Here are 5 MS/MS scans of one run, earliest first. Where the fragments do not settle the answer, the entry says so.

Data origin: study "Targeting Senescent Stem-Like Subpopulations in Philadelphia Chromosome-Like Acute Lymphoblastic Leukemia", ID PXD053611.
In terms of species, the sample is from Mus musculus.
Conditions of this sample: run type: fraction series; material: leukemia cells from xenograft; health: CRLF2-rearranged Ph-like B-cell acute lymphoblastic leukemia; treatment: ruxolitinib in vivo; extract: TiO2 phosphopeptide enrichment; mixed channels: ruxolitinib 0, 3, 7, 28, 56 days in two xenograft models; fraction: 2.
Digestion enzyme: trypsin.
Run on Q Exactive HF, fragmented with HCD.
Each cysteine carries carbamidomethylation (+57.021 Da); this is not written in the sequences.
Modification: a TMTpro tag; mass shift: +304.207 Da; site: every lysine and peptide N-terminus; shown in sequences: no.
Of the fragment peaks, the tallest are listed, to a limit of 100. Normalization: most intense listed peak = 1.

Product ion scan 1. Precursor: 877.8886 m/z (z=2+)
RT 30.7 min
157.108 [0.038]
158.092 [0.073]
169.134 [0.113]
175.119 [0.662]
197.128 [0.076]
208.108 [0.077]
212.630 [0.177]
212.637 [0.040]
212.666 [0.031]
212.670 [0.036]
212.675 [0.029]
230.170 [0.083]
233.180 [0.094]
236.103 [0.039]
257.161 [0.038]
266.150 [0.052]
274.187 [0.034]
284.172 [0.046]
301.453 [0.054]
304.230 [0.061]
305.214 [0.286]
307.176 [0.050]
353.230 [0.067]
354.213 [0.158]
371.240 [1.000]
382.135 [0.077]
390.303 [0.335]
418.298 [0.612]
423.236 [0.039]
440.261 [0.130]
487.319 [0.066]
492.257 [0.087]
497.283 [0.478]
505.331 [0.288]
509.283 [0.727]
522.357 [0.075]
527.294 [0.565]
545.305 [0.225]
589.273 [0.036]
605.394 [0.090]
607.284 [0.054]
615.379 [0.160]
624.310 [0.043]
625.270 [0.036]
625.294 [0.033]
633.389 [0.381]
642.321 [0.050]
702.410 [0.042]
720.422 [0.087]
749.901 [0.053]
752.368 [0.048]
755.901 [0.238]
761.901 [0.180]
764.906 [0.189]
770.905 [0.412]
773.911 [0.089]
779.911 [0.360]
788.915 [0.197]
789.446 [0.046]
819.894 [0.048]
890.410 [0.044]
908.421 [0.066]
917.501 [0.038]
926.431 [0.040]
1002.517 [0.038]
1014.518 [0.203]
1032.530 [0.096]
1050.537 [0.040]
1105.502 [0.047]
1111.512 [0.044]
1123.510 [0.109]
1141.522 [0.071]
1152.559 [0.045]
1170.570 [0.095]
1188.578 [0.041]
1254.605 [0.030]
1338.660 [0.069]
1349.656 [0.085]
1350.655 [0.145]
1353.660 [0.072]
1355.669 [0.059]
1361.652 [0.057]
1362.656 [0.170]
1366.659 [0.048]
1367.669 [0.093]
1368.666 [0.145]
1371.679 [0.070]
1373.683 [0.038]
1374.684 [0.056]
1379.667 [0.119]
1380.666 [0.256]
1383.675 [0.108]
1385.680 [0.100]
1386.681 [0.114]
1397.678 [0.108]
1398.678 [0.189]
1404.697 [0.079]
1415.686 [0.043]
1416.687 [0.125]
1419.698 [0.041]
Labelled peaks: 175.119 y1+ +R | 274.187 y2+ +V | 371.240 y3+ +P | 625.270 y5+ +SS[+79.9663] | 418.298 b1+ +L | 505.331 b2+ +S | 633.389 b3+ +Q | 720.422 b4+ +S | 157.108 y1-H2O+ | 158.092 y1-NH3+ | 257.161 y2-NH3+ | 353.230 y3-H2O+ | 354.213 y3-NH3+ | 440.261 y4-H3PO4+ | 527.294 y5-H3PO4+ | 642.321 y6-H3PO4+ | 487.319 b2-H2O+ | 615.379 b3-H2O+ | 702.410 b4-H2O+ | 789.446 b5-H3PO4+ | 917.501 b6-H3PO4+ | 1032.530 b7-H3PO4+ | 390.303 a1+ | 605.394 a3+ | 305.214 tag ion
Possible sequences:
1) LSQSS[+79.9663]QDSS[+79.9663]PVR	95%
Chemical formula: C59[13C]7H114N18[15N]2O31P2 | Share of listed intensity explained: 40% | Observed mass: 1753.763 Da

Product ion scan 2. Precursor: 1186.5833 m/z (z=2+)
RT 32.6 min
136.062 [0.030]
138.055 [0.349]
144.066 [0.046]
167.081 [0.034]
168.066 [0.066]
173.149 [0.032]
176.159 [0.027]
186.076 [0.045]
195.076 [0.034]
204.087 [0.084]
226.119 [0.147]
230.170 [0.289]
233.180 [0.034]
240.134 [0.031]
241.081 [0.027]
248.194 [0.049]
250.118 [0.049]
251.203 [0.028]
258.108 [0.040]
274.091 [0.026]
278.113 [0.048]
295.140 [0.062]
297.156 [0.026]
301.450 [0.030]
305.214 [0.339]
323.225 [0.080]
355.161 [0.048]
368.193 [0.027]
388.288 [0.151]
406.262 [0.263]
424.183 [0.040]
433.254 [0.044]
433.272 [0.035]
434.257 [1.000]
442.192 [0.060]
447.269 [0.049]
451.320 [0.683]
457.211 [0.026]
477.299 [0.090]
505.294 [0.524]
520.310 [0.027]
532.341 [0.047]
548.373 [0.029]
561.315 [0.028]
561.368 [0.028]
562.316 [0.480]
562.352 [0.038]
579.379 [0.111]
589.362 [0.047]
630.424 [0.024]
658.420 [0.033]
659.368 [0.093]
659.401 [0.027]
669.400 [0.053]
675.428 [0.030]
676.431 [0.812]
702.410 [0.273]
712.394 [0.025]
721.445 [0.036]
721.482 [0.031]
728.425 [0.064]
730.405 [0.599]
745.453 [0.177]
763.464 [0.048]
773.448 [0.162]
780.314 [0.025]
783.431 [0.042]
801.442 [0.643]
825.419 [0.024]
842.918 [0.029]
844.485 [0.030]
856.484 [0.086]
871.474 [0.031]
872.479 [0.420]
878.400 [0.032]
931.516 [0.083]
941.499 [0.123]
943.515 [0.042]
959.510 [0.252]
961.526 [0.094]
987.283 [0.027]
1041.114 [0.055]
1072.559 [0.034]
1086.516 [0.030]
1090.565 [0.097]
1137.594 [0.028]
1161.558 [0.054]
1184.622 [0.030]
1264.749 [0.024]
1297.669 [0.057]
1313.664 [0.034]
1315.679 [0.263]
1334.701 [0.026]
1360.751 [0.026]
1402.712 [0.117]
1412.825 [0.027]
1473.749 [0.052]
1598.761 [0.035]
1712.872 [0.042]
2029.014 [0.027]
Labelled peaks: 451.320 y1+ +K | 579.379 y2+ +Q | 676.431 y3+ +P | 434.257 b1+ +E | 505.294 b2+ +A | 562.316 b3+ +G | 659.368 b4+ +P | 730.405 b5+ +A | 801.442 b6+ +A | 872.479 b7+ +A | 959.510 b8+ +S | 1184.622 b10+ +PQ | 1313.664 b11+ +E | 561.368 y2-H2O+ | 562.352 y2-NH3+ | 658.420 y3-H2O+ | 659.401 y3-NH3+ | 745.453 y4-H3PO4+ | 825.419 y4-H2O+ | 961.526 y6-H3PO4+ | 1090.565 y7-H3PO4+ | 1315.679 y9-H3PO4+ | 1402.712 y10-H3PO4+ | 1473.749 y11-H3PO4+ | 1712.872 y14-H3PO4+ | 712.394 b5-H2O+ | 783.431 b6-H2O+ | 941.499 b8-H2O+ | 1598.761 b14-H3PO4+ | 406.262 a1+ | 477.299 a2+ | 702.410 a5+ | 773.448 a6+ | 844.485 a7+ | 931.516 a8+ | 1137.594 parent-H3PO4++ | 226.119 int PQ | 240.134 int PAA | 258.108 int QE | 297.156 int AGPA | 355.161 int PQE | 442.192 int SPQE | 305.214 tag ion
Possible sequences:
1) EAGPAAASPQESES[+79.9663]PQK	90%
2) EAGPAAASPQES[+79.9663]ESPQK	10%
Chemical formula: C85[13C]14H161N22[15N]4O38P | Share of listed intensity explained: 74% | Observed mass: 2371.152 Da

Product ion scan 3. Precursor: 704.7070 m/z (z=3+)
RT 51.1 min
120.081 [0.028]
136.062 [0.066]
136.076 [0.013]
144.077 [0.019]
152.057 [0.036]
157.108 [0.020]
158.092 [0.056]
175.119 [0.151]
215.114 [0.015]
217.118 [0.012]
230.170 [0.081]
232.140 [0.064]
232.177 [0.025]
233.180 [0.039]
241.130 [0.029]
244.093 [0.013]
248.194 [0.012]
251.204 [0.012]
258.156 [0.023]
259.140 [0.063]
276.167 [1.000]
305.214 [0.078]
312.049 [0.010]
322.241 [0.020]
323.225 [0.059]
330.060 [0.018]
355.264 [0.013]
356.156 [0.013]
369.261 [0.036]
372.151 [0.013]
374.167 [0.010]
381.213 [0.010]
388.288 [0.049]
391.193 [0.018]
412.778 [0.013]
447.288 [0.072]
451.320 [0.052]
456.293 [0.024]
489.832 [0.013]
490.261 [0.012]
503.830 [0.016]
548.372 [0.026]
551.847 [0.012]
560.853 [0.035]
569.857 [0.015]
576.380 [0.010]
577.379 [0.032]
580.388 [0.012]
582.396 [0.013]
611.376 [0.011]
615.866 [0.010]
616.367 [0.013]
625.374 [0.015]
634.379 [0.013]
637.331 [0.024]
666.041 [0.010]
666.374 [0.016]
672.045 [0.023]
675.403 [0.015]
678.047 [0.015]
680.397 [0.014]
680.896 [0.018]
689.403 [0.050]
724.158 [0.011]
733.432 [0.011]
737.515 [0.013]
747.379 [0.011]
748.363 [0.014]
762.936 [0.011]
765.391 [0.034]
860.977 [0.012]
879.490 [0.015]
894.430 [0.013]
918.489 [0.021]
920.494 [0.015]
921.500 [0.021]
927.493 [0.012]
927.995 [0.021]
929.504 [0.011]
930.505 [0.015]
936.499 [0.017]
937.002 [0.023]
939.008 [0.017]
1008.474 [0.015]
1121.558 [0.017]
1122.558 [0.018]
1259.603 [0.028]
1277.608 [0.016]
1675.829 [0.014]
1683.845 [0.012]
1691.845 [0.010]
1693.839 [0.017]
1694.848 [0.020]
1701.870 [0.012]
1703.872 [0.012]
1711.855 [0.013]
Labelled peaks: 175.119 y1+ +R | 276.167 y2+ +T | 391.193 y3+ +D | 490.261 y4+ +V | 637.331 y5+ +F | 765.391 y6+ +Q | 894.430 y7+ +E | 1008.474 y8+ +N | 1121.558 y9+ +I | 737.515 b1+ +K | 369.261 b1++ | 412.778 b2++ +S | 157.108 y1-H2O+ | 158.092 y1-NH3+ | 258.156 y2-H2O+ | 259.140 y2-NH3+ | 374.167 y3-NH3+ | 747.379 y6-H2O+ | 748.363 y6-NH3+ | 1277.608 y11-H3PO4+ | 447.288 b3-H3PO4++ | 503.830 b4-H3PO4++ | 560.853 b5-H3PO4++ | 625.374 b6-H3PO4++ | 689.403 b7-H3PO4++ | 762.936 b8-H3PO4++ | 672.045 parent-H3PO4+++ | 244.093 int NE | 372.151 int NEQ | 120.081 imm(F) | 305.214 tag ion | 1122.558 y9+ iso1
Possible sequences:
1) KSS[+79.9663]INEQFVDTR	95%
2) KS[+79.9663]SINEQFVDTR	5%
Chemical formula: C76[13C]14H149N20[15N]4O31P | Share of listed intensity explained: 59% | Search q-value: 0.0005 | Observed mass: 2111.099 Da

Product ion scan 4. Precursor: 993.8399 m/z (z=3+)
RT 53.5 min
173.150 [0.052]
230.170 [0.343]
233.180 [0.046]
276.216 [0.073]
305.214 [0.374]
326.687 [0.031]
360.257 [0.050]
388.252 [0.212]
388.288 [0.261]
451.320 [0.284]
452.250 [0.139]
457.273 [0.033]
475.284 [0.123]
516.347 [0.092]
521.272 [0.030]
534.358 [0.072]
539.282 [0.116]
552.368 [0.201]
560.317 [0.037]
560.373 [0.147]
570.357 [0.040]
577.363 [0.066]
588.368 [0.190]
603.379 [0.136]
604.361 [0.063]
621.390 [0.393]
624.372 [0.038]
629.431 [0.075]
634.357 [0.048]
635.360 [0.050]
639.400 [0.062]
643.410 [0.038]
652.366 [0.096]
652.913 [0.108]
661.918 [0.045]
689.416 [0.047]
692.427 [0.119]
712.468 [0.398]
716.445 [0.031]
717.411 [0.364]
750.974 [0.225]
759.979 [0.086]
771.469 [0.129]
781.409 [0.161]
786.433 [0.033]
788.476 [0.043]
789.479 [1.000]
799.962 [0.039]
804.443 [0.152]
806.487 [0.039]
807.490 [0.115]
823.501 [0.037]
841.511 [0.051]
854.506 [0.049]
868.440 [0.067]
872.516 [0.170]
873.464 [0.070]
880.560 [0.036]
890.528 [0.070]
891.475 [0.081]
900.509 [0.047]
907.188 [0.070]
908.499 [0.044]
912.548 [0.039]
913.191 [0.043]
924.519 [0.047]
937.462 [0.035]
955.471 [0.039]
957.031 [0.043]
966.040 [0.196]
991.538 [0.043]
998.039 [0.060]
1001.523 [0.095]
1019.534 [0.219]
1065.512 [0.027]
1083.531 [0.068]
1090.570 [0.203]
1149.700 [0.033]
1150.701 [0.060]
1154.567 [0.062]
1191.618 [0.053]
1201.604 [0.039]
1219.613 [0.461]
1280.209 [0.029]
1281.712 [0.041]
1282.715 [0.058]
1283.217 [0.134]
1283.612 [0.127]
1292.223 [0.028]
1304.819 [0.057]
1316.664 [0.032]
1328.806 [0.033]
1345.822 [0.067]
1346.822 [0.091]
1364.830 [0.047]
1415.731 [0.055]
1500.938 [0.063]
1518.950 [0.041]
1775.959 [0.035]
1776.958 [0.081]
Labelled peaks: 451.320 y1+ +K | 552.368 y2+ +T | 452.250 b1+ +M[+15.9949] | 539.282 b2+ +S | 652.366 b3+ +L | 781.409 b4+ +E | 868.440 b5+ +S | 955.471 b6+ +S | 1083.531 b7+ +Q | 1154.567 b8+ +A | 1283.612 b9+ +E | 534.358 y2-H2O+ | 621.390 y3-H3PO4+ | 692.427 y4-H3PO4+ | 789.479 y5-H3PO4+ | 799.962 y9-H3PO4++ | 475.284 b2-CH4SO+ | 521.272 b2-H2O+ | 588.368 b3-CH4SO+ | 634.357 b3-H2O+ | 717.411 b4-CH4SO+ | 804.443 b5-CH4SO+ | 891.475 b6-CH4SO+ | 937.462 b6-H2O+ | 1019.534 b7-CH4SO+ | 1065.512 b7-H2O+ | 1090.570 b8-CH4SO+ | 1219.613 b9-CH4SO+ | 1316.664 b10-CH4SO+ | 1415.731 b11-CH4SO+ | 998.039 b13-H3PO4++ | 624.372 a3+ | 629.431 int PVK | 305.214 tag ion
Possible sequences:
1) M[+15.9949]SLESSQAEPVKT[+79.9663]PAS[+79.9663]TK	85%
2) M[+15.9949]SLESS[+79.9663]QAEPVKTPAS[+79.9663]TK	5%
Chemical formula: C103[13C]21H212N24[15N]6O46P2S | Share of listed intensity explained: 51% | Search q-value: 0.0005 | Observed mass: 2978.498 Da

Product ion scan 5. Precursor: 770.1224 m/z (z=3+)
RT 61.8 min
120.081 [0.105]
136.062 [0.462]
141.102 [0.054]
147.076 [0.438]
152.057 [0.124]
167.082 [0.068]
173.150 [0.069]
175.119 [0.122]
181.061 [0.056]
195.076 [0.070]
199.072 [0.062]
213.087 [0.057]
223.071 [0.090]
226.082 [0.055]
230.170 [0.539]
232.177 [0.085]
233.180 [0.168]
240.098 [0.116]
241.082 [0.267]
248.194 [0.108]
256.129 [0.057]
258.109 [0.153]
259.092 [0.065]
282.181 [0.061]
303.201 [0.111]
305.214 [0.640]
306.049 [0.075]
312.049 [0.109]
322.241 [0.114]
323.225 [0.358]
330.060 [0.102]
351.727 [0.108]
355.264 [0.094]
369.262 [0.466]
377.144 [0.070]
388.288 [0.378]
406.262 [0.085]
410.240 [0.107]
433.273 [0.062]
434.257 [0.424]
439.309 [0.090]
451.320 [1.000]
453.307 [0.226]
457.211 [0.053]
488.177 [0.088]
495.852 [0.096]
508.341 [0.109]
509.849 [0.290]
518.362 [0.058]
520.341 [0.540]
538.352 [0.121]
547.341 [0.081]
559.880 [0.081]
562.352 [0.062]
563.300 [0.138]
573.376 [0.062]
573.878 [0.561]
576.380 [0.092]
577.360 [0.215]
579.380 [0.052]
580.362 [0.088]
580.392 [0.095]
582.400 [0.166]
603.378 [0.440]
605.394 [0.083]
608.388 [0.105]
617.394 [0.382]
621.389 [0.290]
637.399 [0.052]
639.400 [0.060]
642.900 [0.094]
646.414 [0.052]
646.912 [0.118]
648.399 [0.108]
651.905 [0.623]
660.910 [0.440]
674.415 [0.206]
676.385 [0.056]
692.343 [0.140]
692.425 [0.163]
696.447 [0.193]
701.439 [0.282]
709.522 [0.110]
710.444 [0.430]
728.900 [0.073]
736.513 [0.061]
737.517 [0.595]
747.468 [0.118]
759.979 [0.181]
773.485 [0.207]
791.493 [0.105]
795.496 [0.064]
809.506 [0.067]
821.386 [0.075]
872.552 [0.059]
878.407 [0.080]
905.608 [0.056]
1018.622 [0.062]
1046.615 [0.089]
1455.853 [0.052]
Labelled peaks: 451.320 y1+ +K | 538.352 y2+ +S | 639.400 y3+ +T | 710.444 y4+ +A | 809.506 y5+ +V | 737.517 b1+ +K | 369.262 b1++ | 905.608 b3+ +PA | 453.307 b3++ | 509.849 b4++ +L | 573.878 b5++ +Q | 617.394 b6++ +S | 520.341 y2-H2O+ | 621.389 y3-H2O+ | 692.425 y4-H2O+ | 791.493 y5-H2O+ | 608.388 b6-H2O++ | 651.905 b7-H3PO4++ | 701.439 b8-H3PO4++ | 709.522 a1+ | 282.181 int PAL | 410.240 int PALQ | 305.214 tag ion
Possible sequences:
1) KPALQSS[+79.9663]VVATSK	40%
2) KPALQSSVVAT[+79.9663]SK	35%
3) KPALQSSVVATS[+79.9663]K	15%
4) KPALQS[+79.9663]SVVATSK	10%
Observed mass: 2307.345 Da